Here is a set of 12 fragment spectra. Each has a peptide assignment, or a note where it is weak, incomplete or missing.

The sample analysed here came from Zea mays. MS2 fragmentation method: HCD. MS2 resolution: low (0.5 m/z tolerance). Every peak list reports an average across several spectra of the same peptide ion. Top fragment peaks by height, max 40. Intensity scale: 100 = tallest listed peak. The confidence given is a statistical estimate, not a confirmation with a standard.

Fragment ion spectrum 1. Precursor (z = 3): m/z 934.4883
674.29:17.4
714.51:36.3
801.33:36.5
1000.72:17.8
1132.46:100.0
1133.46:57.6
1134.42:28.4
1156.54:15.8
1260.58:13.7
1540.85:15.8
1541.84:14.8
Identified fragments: 674.29 y7-NH3 | 714.51 b13^2 | 1000.72 y19^2 | 1132.46 y11 | 1133.46 y11 M+1 | 1260.58 y12
Proposed peptides:
#1 ALN[Deamidated]EHHVLLEGTLLKPNMVTPGSDSK, probability 35%
#2 ALNEHHVLLEGTLLKPN[Deamidated]MVTPGSDSK, probability 20%
Same sequence; the site is what is uncertain.

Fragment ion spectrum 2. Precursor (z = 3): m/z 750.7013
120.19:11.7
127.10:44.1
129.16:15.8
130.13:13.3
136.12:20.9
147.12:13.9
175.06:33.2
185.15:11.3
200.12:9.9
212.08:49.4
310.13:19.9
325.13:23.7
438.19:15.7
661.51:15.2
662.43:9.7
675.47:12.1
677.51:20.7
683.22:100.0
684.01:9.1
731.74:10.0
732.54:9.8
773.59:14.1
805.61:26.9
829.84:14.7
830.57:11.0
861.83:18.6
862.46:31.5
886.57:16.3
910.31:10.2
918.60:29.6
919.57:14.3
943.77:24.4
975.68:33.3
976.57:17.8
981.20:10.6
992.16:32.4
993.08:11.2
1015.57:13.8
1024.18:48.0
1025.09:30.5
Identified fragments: 129.16 y1-H2O | 136.12 immonium Y | 147.12 y1 | 175.06 a2 | 185.15 b2-H2O | 310.13 y2 | 438.19 y4 | 675.47 y13^2 | 683.22 y19^3 | 731.74 y14^2 | 805.61 y15^2 | 861.83 y16^2 | 910.31 y9 | 918.60 y17^2 | 975.68 y18^2 | 1015.57 y19-H2O^2 | 1024.18 y19^2
Proposed peptides:
#1 AMPN[Deamidated]ILM[Oxidation]LRPADGNETAGAYK, probability 98%
Mods: deamidation on N4 and oxidation on M7; Backbone bonds with an ion: 11 of 20; From protein: Transketolase, chloroplastic (Q7SIC9); Stretches of unproven order: A1-M2, R9-D12, G13-A17, G18-A19

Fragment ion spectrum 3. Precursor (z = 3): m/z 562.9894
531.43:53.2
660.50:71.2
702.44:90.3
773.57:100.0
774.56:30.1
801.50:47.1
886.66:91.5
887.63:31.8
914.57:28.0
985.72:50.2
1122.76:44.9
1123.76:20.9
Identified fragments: 531.43 y5 | 660.50 y6 | 702.44 b6 | 773.57 y7 | 774.56 y7 M+1 | 801.50 b7 | 886.66 y8 | 887.63 y8 M+1 | 914.57 b8 | 985.72 y9 | 1122.76 y10 | 1123.76 y10 M+1
Proposed peptides:
#1 ALNEHHVLLEGTLLK, probability 90%
Mods: none; Backbone bonds with an ion: 6 of 14; From protein: Fructose-bisphosphate aldolase, cytoplasmic isozyme (P08440); Stretches of unproven order: A1-H5, G11-K15

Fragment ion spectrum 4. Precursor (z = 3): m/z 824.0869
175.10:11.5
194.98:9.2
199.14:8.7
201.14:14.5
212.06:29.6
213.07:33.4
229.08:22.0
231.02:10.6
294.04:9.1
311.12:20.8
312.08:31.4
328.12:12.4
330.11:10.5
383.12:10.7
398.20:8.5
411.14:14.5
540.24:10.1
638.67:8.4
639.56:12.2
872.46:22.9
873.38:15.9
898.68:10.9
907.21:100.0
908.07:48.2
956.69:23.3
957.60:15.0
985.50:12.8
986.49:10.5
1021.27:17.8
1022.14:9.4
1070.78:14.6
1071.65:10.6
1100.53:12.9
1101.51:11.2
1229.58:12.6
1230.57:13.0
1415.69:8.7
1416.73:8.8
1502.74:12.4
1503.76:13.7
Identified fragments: 175.10 y1 | 213.07 b2-H2O | 231.02 b2 | 312.08 b3-H2O | 330.11 b3 | 411.14 b4-H2O | 540.24 b5-H2O | 638.67 y17^3 | 872.46 y8 | 873.38 y8 M+1 | 907.21 y16^2 | 985.50 y9 | 1021.27 y18^2 | 1100.53 y10 | 1101.51 y10 M+1 | 1229.58 y11 | 1415.69 y12 | 1416.73 y12 M+1 | 1502.74 y13 | 1503.76 y13 M+1
Proposed peptides:
#1 ETVVEVPN[Deamidated]VSWEDIGGLENVKR, probability 65%
#2 ETVVEVPNVSWEDIGGLEN[Deamidated]VKR, probability 30%
Same sequence; the site is what is uncertain.

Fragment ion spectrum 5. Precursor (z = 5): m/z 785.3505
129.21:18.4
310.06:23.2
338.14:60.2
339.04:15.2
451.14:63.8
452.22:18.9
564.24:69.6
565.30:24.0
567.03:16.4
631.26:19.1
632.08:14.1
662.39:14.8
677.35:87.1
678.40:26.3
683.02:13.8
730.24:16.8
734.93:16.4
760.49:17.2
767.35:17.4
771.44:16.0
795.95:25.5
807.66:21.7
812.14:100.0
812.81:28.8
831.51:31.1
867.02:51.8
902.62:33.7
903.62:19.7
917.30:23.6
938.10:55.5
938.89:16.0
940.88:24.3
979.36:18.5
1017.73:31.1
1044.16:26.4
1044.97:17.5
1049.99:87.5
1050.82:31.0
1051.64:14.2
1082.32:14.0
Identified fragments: 310.06 a3 | 338.14 b3 | 451.14 b4 | 452.22 b4 M+1 | 564.24 b5 | 565.30 b5 M+1 | 567.03 y9^2 | 631.26 y10^2 | 677.35 b6 | 678.40 b6 M+1 | 760.49 y12^2 | 795.95 y13^2 | 831.51 y14^2 | 867.02 y15^2 | 902.62 y16^2 | 938.10 y17^2
Proposed peptides:
#1 [Acetyl]-ASHIILPPDDADEN[Deamidated]HN[Deamidated]HQAAAAAEEEEEERDELGR, probability 45%
#2 [Acetyl]-ASHIILPPDDADENHN[Deamidated]HQ[Deamidated]AAAAAEEEEEERDELGR, probability 25%
#3 [Acetyl]-ASHIILPPDDADEN[Deamidated]HNHQ[Deamidated]AAAAAEEEEEERDELGR, probability 20%
Same sequence; the site is what is uncertain.

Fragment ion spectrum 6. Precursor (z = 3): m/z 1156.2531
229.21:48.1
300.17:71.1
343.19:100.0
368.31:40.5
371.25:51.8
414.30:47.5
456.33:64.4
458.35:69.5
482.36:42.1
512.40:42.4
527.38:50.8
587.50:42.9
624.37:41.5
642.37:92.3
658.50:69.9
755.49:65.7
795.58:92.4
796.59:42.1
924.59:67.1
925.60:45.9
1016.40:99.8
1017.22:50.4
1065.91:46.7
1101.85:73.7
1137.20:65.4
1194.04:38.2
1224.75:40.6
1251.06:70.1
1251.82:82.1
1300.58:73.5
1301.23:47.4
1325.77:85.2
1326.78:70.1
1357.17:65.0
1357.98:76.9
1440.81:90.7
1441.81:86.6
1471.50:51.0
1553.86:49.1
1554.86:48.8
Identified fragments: 300.17 b3 | 414.30 b5 | 458.35 y4 | 512.40 y9^2 | 527.38 b6 | 587.50 y5 | 624.37 b7-H2O | 642.37 b7 | 658.50 y6 | 755.49 b8 | 795.58 y7 | 796.59 y7 M+1 | 924.59 y8 | 925.60 y8 M+1 | 1016.40 y18^2 | 1065.91 y19^2 | 1194.04 y22^2 | 1224.75 y11 | 1251.06 y23^2 | 1300.58 y24^2 | 1325.77 y12 | 1326.78 y12 M+1 | 1357.17 y25^2 | 1440.81 y13 | 1441.81 y13 M+1 | 1553.86 y14 | 1554.86 y14 M+1
Proposed peptides:
#1 DALGGLDILVNNAAVSFNEIDTNSVEHAEAVLR, probability 99%
Mods: none; Backbone bonds with an ion: 20 of 32; Stretches of unproven order: D1-L3, N12-A14, S16-E19, N23-S24, A30-R33

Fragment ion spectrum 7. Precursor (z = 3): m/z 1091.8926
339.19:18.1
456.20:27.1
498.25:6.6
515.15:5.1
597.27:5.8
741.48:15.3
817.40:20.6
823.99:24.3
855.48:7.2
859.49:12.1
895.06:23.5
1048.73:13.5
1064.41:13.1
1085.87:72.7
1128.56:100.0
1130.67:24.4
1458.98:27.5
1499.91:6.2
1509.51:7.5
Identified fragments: 339.19 b3-H2O | 456.20 b4 | 597.27 y18^3 | 741.48 b7 | 817.40 y8 | 823.99 y16^2 | 859.49 y17^2 | 895.06 y18^2 | 1064.41 b22-H2O^2 | 1085.87 parent-H2O^3 | 1128.56 y11 | 1458.98 y30^2
Proposed peptides:
#1 EKVVGIDLGTTN[Deamidated]SAVAAM[Oxidation]EGGKPTIVTNAEGAR, probability 90%
Mods: deamidation on N12 and oxidation on M18; Backbone bonds with an ion: 8 of 32; Stretches of unproven order: E1-V3, G5-D7, L8-V15, M18-K22, P23-I25, V26-R33

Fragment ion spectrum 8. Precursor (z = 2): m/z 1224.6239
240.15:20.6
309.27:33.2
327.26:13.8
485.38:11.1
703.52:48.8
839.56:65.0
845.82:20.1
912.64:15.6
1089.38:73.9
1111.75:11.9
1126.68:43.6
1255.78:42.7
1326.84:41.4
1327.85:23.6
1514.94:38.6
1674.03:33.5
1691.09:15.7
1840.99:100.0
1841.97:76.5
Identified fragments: 703.52 y7 | 1089.38 y22^2 | 1126.68 y10 | 1255.78 y11 | 1326.84 y12 | 1327.85 y12 M+1 | 1514.94 y14 | 1840.99 y18 | 1841.97 y18 M+1
Proposed peptides:
#1 EAAPAPAPASATSAEFLYVGTLASR, probability 90%
Mods: none; Backbone bonds with an ion: 7 of 24; Stretches of unproven order: E1-A3, P4-A7, P8-A11, T12-S13, F16-Y18, V19-R25

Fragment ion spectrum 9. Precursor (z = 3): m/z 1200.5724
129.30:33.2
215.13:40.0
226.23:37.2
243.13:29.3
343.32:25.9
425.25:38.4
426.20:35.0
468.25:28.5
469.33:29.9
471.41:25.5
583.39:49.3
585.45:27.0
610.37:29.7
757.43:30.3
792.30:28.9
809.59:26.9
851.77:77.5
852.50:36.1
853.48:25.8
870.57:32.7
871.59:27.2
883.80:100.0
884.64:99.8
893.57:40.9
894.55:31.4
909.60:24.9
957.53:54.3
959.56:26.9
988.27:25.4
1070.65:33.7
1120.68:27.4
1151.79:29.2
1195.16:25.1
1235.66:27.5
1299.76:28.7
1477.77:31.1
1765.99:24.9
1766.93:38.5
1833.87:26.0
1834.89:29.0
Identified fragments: 129.30 y1-H2O | 215.13 a2 | 243.13 b2 | 425.25 y3 | 585.45 b5 | 610.37 y5 | 757.43 y6 | 852.50 y7-H2O | 870.57 y7 | 883.80 y16^2 | 957.53 y8 | 1070.65 y9 | 1151.79 b22^2 | 1235.66 a11 | 1766.93 y16 | 1833.87 b17 | 1834.89 b17 M+1
Proposed peptides:
#1 EIVQDVTLHDLDAANAQPQGGQ[Deamidated]DILSLM[Oxidation]GQMM[Oxidation]K, probability 35%
#2 EIVQDVTLHDLDAANAQPQGGQ[Deamidated]DILSLM[Oxidation]GQM[Oxidation]MK, probability 25%
#3 EIVQDVTLHDLDAANAQPQ[Deamidated]GGQDILSLM[Oxidation]GQM[Oxidation]MK, probability 20%
Same sequence; the site is what is uncertain.

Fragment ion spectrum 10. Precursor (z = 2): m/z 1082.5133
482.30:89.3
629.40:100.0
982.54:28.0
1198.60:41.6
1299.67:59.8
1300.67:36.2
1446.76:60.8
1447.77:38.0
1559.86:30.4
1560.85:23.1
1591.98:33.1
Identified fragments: 982.54 y9 | 1198.60 y11 | 1299.67 y12 | 1300.67 y12 M+1 | 1446.76 y13 | 1447.77 y13 M+1 | 1559.86 y14 | 1560.85 y14 M+1
Proposed peptides:
#1 AGLDTFLFTSESVNEGHPDK, probability 90%
Mods: none; Backbone bonds with an ion: 5 of 19; Stretches of unproven order: A1-F6, S10-E11, S12-K20

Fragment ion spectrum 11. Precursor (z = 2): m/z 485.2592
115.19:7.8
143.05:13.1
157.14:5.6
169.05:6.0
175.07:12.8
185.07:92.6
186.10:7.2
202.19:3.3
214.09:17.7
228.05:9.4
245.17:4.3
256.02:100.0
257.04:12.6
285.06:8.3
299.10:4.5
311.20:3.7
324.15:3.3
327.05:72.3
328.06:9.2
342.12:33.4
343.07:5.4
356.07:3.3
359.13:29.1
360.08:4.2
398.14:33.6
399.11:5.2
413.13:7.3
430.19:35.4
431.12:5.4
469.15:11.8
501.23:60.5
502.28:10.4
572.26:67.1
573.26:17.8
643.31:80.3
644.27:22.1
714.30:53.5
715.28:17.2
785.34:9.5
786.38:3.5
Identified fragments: 175.07 y1 | 185.07 b2 | 228.05 a3 | 245.17 y2-NH3 | 256.02 b3 | 299.10 a4 | 327.05 b4 | 342.12 y3-NH3 | 359.13 y3 | 360.08 y3 M+1 | 398.14 b5 | 399.11 b5 M+1 | 413.13 y4-NH3 | 430.19 y4 | 431.12 y4 M+1 | 469.15 b6 | 501.23 y5 | 502.28 y5 M+1 | 572.26 y6 | 573.26 y6 M+1 | 643.31 y7 | 644.27 y7 M+1 | 714.30 y8 | 715.28 y8 M+1 | 785.34 y9 | 786.38 y9 M+1
Proposed peptides:
#1 [Acetyl]-AAAAAAAAPSR, probability 99%
Mods: acetylation on the N-terminus; Backbone bonds with an ion: 8 of 10; Stretches of unproven order: A1-A2, P9-S10

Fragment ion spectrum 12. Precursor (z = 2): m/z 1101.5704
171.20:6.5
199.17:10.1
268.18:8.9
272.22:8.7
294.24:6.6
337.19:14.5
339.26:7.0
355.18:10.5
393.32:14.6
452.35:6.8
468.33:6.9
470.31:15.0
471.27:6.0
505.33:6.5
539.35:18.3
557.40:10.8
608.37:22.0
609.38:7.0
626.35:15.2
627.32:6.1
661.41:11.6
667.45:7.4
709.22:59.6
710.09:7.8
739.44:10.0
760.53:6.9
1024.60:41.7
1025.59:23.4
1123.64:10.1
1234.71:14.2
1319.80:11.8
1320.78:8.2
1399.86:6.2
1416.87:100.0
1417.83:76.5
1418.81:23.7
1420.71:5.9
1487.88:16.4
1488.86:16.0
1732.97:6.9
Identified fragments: 272.22 y2-NH3 | 667.45 y6 | 709.22 y13^2 | 1024.60 y9 | 1025.59 y9 M+1 | 1123.64 y10 | 1319.80 y12 | 1320.78 y12 M+1 | 1399.86 y13-NH3 | 1416.87 y13 | 1417.83 y13 M+1 | 1487.88 y14 | 1488.86 y14 M+1
Proposed peptides:
#1 AASPTSSLAPPVVPMELHAGNR, probability 90%
Mods: none; Backbone bonds with an ion: 6 of 21; Stretches of unproven order: A1-L8, P11-V12, P14-E16, L17-R22